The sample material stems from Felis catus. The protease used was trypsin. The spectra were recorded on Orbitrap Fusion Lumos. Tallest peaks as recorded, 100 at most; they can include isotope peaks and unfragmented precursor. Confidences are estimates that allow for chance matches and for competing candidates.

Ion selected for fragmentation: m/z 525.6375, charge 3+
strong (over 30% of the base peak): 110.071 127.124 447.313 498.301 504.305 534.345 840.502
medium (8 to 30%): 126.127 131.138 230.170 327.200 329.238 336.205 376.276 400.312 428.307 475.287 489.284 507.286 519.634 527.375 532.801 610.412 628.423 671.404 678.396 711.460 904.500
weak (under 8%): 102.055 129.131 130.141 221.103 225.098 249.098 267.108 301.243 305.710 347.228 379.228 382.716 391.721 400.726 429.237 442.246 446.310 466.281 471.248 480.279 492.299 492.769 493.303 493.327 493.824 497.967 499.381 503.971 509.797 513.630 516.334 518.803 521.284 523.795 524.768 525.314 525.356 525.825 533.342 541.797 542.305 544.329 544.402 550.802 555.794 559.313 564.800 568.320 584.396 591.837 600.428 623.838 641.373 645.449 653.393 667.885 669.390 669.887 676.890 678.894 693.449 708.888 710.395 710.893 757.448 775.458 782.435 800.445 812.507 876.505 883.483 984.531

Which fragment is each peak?
376.28 y1 +K(tmt) | 447.31 y2 +A | 534.35 y3 +S | 671.40 y4 +H | 336.21 y4²⁺ | 800.45 y5 +E | 400.73 y5²⁺ | 623.84 y9²⁺ | 329.24 b1 +(tmt)-V | 428.31 b2 +V | 527.38 b3 +V | 628.42 b4 +T | 775.46 b5 +M(ox) | 904.50 b6 +E | 521.28 b7²⁺ +H | 564.80 b8²⁺ +S | 516.33 y3-H2O | 653.39 y4-H2O | 327.20 y4-H2O²⁺ | 782.44 y5-H2O | 391.72 y5-H2O²⁺ | 883.48 y6-CH4SO | 984.53 y7-CH4SO | 591.84 y9-CH4SO²⁺ | 610.41 b4-H2O | 711.46 b5-CH4SO | 757.45 b5-H2O | 840.50 b6-CH4SO | 555.79 b8-H2O²⁺ | 301.24 a1 | 400.31 a2 | 499.38 a3 | 600.43 a4 | 876.51 a6 | 504.31 prec-CH4SO³⁺ | 519.63 prec-H2O³⁺ | 225.10 int. HS | 249.10 int. EH-H2O | 267.11 int. EH | 102.06 immonium E | 110.07 immonium H | 230.17 intact tag | 126.13 reporter | 127.12 reporter | 129.13 reporter | 130.14 reporter | 131.14 reporter

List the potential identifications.
* (tmt)-VVVTM(ox)EHSAK(tmt) (confidence 0.99)

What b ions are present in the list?
b1, b2, b3, b4, b5, b6, b7 and b8.